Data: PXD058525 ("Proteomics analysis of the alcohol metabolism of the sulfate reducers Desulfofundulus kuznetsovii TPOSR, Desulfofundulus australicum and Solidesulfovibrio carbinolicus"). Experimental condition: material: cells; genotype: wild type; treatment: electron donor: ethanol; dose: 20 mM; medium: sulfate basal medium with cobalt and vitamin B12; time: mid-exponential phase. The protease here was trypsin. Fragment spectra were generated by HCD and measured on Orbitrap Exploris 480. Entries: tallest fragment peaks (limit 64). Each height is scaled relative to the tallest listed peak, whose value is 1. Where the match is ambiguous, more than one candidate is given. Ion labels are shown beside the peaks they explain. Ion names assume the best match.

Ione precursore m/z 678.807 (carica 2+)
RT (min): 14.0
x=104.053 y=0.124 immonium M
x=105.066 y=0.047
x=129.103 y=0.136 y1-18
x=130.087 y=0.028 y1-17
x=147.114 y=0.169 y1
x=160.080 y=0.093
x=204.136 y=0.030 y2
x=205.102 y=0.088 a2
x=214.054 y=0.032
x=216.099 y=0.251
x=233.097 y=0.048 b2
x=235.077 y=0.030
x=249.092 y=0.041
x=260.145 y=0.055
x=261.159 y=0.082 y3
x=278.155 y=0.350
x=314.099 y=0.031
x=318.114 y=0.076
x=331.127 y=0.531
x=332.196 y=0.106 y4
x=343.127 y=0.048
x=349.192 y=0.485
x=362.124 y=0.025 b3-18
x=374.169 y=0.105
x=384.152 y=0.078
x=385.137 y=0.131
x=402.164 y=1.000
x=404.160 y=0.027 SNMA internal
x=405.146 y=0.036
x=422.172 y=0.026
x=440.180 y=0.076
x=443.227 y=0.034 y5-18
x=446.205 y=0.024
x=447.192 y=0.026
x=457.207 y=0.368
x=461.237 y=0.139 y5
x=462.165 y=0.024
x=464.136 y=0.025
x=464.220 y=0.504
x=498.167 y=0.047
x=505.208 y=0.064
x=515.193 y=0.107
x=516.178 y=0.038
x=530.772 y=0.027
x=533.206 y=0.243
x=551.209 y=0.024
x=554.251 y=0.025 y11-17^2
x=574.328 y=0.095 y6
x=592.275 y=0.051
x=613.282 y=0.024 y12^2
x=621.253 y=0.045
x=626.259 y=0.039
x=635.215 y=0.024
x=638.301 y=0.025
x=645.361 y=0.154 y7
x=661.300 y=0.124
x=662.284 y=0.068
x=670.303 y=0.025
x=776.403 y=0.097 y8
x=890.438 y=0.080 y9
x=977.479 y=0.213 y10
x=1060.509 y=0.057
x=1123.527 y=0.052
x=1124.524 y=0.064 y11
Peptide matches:
1) MTM[+15.9949]SNMAIEAGGK	99%
Modified residues: oxidation on M3 | Elemental formula: C53H93N15O20S3 | Matched intensity: 24% | Backbone bonds with an ion: 12 of 12 | Protein: 3-isopropylmalate dehydratase large subunit (leuC, A0A4P6HQ03) | Position in protein: 212-224 | Measured neutral mass: 1355.599 Da | Order taken from the database: none